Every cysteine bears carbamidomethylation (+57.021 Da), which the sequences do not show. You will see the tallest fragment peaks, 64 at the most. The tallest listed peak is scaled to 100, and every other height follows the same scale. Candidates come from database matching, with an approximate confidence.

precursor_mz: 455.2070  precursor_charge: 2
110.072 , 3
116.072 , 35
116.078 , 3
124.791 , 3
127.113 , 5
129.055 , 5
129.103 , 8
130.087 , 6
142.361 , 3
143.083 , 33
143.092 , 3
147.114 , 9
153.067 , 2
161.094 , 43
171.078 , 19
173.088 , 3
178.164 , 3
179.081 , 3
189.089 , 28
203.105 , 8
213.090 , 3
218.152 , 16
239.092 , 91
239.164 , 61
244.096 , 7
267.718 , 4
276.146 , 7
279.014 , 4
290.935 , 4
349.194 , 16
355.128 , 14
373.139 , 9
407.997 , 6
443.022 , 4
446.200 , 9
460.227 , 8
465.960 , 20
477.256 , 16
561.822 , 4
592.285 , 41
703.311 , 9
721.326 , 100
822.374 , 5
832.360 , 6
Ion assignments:
* 147.114 = y1+
* 218.152 = y2+
* 349.194 = y3+
* 477.256 = y4+
* 592.285 = y5+
* 721.326 = y6+
* 822.374 = y7+
* 189.089 = b2+
* 129.103 = y1-H2O+
* 130.087 = y1-NH3+
* 460.227 = y4-NH3+
* 703.311 = y6-H2O+
* 171.078 = b2-H2O+
* 161.094 = a2+
* 446.200 = precursor-H2O++
* 244.096 = int(DQ)
* 355.128 = int(EDQ-H2O)
* 373.139 = int(EDQ)
Top candidate: STEDQMAK
Certainty: almost certain, 99%
Molecular formula: C35H60N10O16S | Error: +9.3 ppm | Explained intensity: 53% | Protein match: Plasminogen activator inhibitor 2 (SERPINB2, P05120) | Residues whose order the peaks leave open: none

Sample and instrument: The sample comes from Homo sapiens. Peptide fragmentation: HCD.